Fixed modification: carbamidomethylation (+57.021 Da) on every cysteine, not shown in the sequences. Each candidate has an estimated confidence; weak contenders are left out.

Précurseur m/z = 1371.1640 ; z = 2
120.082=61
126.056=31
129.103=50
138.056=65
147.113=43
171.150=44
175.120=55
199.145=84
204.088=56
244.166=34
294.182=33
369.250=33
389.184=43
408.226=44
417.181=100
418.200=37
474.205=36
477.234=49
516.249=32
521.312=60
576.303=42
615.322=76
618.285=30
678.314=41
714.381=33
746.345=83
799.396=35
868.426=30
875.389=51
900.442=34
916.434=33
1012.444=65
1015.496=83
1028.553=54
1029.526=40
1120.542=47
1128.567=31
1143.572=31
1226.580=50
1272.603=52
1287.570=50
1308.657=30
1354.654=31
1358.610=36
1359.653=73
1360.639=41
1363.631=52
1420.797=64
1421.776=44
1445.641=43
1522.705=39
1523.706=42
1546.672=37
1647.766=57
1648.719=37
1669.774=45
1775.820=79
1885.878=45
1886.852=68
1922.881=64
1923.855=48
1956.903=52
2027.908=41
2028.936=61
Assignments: Imm-F = 120.082; y1-H2O = 129.103; y1 = 147.113; a2 = 171.150; b2 = 199.145; y2 = 294.182; b4 = 369.250; y3 = 408.226; int. IGMD = 417.181; y4 = 521.312; b6 = 615.322; b7 = 714.381; y6 = 799.396; y7 = 900.442; y8 = 1028.553; y9 = 1143.572; y10 = 1272.603; y11 = 1359.653; y12 = 1522.705; y12 isotope = 1523.706; y13 = 1669.774; y15 = 1885.878; y16 = 1956.903; y17 = 2027.908
ID: VVIGMDVAASEFYSEDKTYDLNFK (secure)
Modified residues: none | Formula: C124H185N27O41S | Precursor mass error: +7.0 ppm | Bond coverage: 18 of 23 | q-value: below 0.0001 | Measured neutral mass: 2740.313 Da | Order taken from the database: I3-G4, M5-D6, S10-E11, Y19-D20

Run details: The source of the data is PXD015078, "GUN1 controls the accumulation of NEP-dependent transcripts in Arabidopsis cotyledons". The sample was obtained from Arabidopsis thaliana. The peptides result from digestion with trypsin. The experiment used Q Exactive as its mass spectrometer.